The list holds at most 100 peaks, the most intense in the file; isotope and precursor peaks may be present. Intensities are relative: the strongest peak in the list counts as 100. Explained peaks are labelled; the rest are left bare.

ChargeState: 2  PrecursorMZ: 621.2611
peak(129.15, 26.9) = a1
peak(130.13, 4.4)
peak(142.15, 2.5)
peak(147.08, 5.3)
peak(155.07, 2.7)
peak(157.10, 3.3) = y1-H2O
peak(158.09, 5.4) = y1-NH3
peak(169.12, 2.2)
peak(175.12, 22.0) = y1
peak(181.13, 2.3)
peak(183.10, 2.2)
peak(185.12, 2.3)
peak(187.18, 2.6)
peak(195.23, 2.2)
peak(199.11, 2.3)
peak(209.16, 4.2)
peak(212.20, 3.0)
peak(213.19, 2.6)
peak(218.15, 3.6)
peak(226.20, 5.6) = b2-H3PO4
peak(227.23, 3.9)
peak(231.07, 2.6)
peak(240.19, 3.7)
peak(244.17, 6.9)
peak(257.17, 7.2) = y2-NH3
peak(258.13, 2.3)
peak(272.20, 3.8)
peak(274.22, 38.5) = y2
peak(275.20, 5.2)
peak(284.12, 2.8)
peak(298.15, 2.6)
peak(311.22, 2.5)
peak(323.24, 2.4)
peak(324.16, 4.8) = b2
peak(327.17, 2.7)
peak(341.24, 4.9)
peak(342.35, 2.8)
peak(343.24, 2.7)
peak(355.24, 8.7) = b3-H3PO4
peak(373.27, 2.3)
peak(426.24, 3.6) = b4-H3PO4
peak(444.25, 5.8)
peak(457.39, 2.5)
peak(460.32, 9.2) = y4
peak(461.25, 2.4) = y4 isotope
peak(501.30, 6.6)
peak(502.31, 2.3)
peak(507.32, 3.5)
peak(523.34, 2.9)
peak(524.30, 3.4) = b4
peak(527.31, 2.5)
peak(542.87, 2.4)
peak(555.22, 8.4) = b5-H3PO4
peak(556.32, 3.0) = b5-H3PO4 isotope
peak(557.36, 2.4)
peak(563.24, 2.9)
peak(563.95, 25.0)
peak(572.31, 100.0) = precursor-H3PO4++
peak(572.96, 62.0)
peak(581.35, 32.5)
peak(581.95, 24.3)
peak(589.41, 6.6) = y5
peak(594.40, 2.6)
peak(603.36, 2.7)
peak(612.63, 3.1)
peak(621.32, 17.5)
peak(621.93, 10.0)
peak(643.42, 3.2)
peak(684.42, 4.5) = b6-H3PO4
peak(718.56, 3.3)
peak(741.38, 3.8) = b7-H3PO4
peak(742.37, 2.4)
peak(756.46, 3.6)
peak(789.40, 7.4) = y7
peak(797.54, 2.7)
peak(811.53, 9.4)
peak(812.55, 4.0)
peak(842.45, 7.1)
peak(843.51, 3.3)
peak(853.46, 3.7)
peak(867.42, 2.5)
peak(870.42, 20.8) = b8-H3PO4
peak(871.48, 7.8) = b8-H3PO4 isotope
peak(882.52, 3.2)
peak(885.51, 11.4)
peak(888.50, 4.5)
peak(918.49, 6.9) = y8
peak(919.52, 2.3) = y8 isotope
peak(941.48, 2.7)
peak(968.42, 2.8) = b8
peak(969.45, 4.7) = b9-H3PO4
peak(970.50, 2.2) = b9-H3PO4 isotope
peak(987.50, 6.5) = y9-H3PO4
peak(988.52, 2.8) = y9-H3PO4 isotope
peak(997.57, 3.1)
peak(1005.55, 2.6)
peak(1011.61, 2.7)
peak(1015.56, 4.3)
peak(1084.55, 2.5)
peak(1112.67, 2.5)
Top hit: RS[+79.9663]EAEEGEVR [99%]
PTMs: phosphorylation on S2
Molecular formula: C45H77N16O23P
Mass error: -0.7 ppm
Explained intensity: 46%
Protein match: Band 4.1-like protein 1 (Epb41l1, Q9Z2H5)
Location: 465-474
Taxon: Mus musculus
Order not fixed by the main ion series: R1-S2, G7-E8

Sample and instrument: The sample comes from Mus musculus. Run on Orbitrap Fusion Lumos. Low-resolution MS/MS; allow 0.5 m/z on fragment masses.